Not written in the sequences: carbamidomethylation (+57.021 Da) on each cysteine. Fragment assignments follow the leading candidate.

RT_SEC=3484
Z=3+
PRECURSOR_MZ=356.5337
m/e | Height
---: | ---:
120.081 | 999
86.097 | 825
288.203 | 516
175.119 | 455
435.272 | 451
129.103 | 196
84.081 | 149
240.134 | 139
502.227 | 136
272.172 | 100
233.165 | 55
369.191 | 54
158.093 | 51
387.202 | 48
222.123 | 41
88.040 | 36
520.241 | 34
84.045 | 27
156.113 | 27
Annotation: 175.119 = y1 | 288.203 = y2 | 435.272 = y3 | 520.241 = b4 | 158.093 = y1-NH3 | 240.134 = b2-H2O | 387.202 = b3-H2O | 502.227 = b4-H2O | 84.045 = imm(E-H2O) | 84.081 = imm(K-NH3) | 86.097 = imm(L/I) | 88.040 = imm(D) | 120.081 = imm(F)
Top hit: EKFDLFLR, probability 70%; EKFDIFLR, probability 30%
The sequence fits with Ile and with Leu.
Observed mass: 1066.579 Da

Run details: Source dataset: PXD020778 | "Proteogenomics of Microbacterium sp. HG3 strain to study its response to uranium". The sample is from Microbacterium sp. Sample details: strain: HG3. Peptides were generated by digestion with trypsin. Acquisition instrument: Q Exactive HF.